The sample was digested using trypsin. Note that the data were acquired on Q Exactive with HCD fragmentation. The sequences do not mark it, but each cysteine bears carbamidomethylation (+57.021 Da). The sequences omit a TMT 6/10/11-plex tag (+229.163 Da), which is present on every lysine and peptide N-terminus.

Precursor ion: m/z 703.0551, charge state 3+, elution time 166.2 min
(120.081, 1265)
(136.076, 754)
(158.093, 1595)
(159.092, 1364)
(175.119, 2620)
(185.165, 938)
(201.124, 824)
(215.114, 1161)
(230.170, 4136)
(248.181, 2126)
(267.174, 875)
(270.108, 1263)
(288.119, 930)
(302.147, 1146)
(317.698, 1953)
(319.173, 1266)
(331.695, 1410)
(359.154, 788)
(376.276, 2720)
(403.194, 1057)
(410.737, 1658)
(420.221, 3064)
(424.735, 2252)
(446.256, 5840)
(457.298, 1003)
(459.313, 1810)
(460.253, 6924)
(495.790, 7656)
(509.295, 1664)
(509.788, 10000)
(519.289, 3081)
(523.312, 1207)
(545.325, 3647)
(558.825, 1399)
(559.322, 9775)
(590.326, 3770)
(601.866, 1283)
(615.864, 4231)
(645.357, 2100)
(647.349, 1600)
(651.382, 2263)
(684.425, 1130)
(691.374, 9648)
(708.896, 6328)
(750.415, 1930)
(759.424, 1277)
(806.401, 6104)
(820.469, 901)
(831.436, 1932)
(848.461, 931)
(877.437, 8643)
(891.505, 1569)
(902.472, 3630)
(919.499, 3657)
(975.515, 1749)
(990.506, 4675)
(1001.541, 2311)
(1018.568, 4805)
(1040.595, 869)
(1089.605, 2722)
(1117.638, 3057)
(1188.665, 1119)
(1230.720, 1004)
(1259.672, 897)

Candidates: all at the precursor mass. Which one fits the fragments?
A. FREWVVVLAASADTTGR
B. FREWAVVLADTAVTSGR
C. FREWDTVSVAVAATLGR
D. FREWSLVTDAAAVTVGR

Selected: B, FREWAVVLADTAVTSGR.

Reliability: firm, 99%
Peaks accounted for: y1 at 175.119; y3 at 319.173; y4 at 420.221; y5 at 519.289; y6 at 590.326; y7 at 691.374; y8 at 806.401; y9 at 877.437; y12 at 1188.665; b2++ at 267.174; b3++ at 331.695; b4 at 848.461; b4++ at 424.735; b5 at 919.499; b5++ at 460.253; b6 at 1018.568; b6++ at 509.788; b7 at 1117.638; b7++ at 559.322; b8 at 1230.720; b8++ at 615.864; b9++ at 651.382; b10++ at 708.896; b11++ at 759.424; y1-NH3 at 158.093; y2-NH3 at 215.114; y3-NH3 at 302.147; y4-NH3 at 403.194; b3-NH3 at 645.357; b4-NH3 at 831.436; b5-NH3 at 902.472; b6-NH3 at 1001.541; b11-H2O++ at 750.415; a4 at 820.469; a5 at 891.505; internal VT at 201.124; internal ADT-H2O at 270.108; internal ADT at 288.119; internal ADTA at 359.154; F immonium at 120.081; W immonium at 159.092; tag ion at 230.170